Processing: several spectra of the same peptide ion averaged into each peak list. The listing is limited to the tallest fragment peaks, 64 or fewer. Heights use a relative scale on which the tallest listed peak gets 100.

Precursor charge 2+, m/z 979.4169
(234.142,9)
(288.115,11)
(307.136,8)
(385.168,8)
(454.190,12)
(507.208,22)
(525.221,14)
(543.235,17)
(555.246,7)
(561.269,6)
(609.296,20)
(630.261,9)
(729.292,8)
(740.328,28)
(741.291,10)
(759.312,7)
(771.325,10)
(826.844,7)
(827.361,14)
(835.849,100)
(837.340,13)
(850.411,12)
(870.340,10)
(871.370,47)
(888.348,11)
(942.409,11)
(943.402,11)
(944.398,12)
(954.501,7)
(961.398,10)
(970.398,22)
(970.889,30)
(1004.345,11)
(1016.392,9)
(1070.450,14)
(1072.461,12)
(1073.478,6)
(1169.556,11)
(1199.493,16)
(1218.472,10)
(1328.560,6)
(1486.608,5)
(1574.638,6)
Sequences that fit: {"ESAPSASEEQAMMNNFSK": "99%"}
Modifications: none
Molecular formula: C79H124N22O32S2
Calculated mass: 1956.8193 Da
Bonds covered: 12 of 17
Order not fixed by the main ion series: E1-A3, N14-F16, S17-K18
Peak assignments: [(234.142, "y2"), (288.115, "b3"), (385.168, "b4"), (454.190, "b5-H2O"), (525.221, "b6-H2O"), (543.235, "b6"), (609.296, "y5"), (630.261, "b7"), (740.328, "y6"), (741.291, "b8-H2O"), (759.312, "b8"), (826.844, "y15-H2O++"), (835.849, "y15++"), (870.340, "b9-H2O"), (871.370, "y7"), (888.348, "b9"), (942.409, "y8"), (943.402, "y8 13C"), (944.398, "y8 13C2"), (970.398, "prec-H2O++"), (970.889, "prec-NH3++"), (1016.392, "b10"), (1070.450, "y9"), (1199.493, "y10"), (1218.472, "b12"), (1328.560, "y11"), (1486.608, "y13")]

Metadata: This sample is of Zea mays origin. Precursors were fragmented using CID.